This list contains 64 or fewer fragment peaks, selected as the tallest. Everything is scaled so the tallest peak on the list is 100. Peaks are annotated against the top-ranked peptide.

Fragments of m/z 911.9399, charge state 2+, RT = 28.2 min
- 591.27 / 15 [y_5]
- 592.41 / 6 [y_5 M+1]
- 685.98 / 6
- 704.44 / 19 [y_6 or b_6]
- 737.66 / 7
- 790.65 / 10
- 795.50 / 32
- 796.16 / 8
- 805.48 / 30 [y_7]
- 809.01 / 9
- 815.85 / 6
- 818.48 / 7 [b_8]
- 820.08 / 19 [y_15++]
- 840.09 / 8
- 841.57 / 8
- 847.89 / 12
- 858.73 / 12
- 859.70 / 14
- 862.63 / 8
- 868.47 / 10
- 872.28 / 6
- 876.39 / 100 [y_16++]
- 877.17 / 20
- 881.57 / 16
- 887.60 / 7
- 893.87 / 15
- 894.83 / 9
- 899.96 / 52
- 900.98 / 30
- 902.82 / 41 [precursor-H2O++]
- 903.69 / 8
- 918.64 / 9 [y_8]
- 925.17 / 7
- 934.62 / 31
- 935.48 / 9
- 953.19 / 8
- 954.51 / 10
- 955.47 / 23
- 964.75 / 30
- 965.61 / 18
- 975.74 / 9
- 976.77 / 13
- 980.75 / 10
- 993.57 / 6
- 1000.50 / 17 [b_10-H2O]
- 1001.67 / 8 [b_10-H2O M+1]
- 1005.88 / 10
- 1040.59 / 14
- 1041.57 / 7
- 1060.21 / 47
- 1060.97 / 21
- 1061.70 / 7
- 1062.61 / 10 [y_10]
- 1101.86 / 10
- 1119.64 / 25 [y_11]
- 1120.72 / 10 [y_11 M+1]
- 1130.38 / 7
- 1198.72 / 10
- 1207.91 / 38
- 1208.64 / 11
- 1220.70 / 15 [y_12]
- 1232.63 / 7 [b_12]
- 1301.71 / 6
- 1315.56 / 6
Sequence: AIC[+57.0215]EETGGSITLTDDIK, 99%
Elemental formula: C75H127N19O31S | Intensity explained: 33% | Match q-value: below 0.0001 | Neutral mass: 1821.865 Da

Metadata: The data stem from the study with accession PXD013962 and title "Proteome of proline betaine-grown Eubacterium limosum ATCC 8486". The sample under study is from Eubacterium limosum. Sample conditions: strain: ATCC 8486; material: cells; medium: defined medium with 50 mM proline betaine; treatment: growth substrate proline betaine. Protein cleavage by trypsin. Data acquired on Orbitrap Fusion. MS2 resolution: low (0.5 m/z tolerance).